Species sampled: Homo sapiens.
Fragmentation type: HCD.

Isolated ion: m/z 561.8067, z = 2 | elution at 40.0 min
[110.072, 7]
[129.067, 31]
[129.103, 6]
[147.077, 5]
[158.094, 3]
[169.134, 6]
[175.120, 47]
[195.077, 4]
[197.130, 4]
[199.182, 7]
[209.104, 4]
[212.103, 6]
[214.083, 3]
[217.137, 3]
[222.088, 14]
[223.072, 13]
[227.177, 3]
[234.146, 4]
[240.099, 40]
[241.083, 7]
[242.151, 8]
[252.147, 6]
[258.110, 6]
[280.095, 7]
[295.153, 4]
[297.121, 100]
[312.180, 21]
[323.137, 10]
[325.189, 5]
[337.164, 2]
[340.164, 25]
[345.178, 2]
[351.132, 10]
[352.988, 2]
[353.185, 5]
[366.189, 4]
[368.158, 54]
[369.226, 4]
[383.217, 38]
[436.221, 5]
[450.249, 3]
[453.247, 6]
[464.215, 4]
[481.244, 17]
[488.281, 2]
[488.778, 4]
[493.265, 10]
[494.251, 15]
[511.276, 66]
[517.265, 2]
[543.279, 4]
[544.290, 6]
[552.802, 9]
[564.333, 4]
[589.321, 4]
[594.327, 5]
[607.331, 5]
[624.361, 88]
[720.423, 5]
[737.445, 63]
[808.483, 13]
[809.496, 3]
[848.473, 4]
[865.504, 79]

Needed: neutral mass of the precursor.
1121.599 Da, the result of (m/z minus 1.00728) times 2.

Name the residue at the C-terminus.
That is arginine (R).

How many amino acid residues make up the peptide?
It contains 10 residues.

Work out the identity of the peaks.
175.12 y1 +R, 312.18 y2 +H, 383.22 y3 +A, 511.28 y4 +Q, 624.36 y5 +L, 737.45 y6 +L, 369.23 y6 2+, 808.48 y7 +A, 865.50 y8 +G, 258.11 b2 +EQ, 158.09 y1-NH3, 295.15 y2-NH3, 366.19 y3-NH3, 493.27 y4-H2O, 494.25 y4-NH3, 607.33 y5-NH3, 720.42 y6-NH3, 848.47 y8-NH3, 240.10 b2-H2O, 241.08 b2-NH3, 297.12 b3-H2O, 368.16 b4-H2O, 481.24 b5-H2O, 594.33 b6-H2O, 552.80 parent-H2O 2+, 129.07 int. GA, 199.18 int. LL-CO, 209.10 int. AH, 227.18 int. LL, 242.15 int. LQ, 337.16 int. QAH, 450.25 int. LQAH, 110.07 H immonium

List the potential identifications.
EQGALLQAHR, probability 0.99

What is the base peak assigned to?
m/z 297.121, ion b3-H2O, the first 3 residues (EQG), charge 1+ after loss of water.